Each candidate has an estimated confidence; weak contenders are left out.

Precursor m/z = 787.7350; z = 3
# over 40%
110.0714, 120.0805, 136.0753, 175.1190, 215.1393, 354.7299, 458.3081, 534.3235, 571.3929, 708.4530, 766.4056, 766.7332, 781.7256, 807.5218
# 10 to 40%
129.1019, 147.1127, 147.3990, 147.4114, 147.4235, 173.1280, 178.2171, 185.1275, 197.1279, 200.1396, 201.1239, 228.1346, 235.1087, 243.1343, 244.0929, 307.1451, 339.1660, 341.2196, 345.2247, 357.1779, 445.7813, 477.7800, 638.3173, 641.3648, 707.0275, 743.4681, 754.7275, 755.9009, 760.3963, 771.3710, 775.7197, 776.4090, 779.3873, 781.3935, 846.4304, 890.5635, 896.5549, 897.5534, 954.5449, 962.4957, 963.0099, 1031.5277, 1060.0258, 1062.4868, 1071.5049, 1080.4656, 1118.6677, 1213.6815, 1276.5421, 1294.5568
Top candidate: ELNEGDHDGLVDIM[Oxidation]VHLLAVR, 99%
Mass error: +1.6 ppm
Intensity explained: 60%
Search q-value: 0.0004
Order taken from the database: E1-L2, E4-L10, V11-D12, A19-V20
Labelled peaks: 110.0714 is H immonium, 175.1190 is y1, 185.1275 is int. LA, 200.1396 is int. LN-CO, 215.1393 is a2, 228.1346 is int. LN, 243.1343 is b2, 244.0929 is int. NE, 339.1660 is b3-H2O, 345.2247 is y3, 354.7299 is y6++, 357.1779 is b3, 445.7813 is y8-CH4SO++, 458.3081 is y4, 477.7800 is y8++, 534.3235 is y9++, 571.3929 is y5, 641.3648 is y11++, 707.0275 is y19+++, 708.4530 is y6, 766.4056 is precursor-CH4SO+++, 766.7332 is precursor-CH4SO+++ M+1, 781.7256 is precursor-H2O+++, 807.5218 is y7, 890.5635 is y8-CH4SO, 1060.0258 is y19++, 1080.4656 is b10, 1118.6677 is y10-CH4SO, 1276.5421 is b12-H2O, 1294.5568 is b12

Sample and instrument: Conditions of this sample: run type: standard; material: synthetic tryptic peptide pool. Spectra were recorded on Orbitrap Fusion ETD using HCD fragmentation. Origin: chemical peptide synthesis.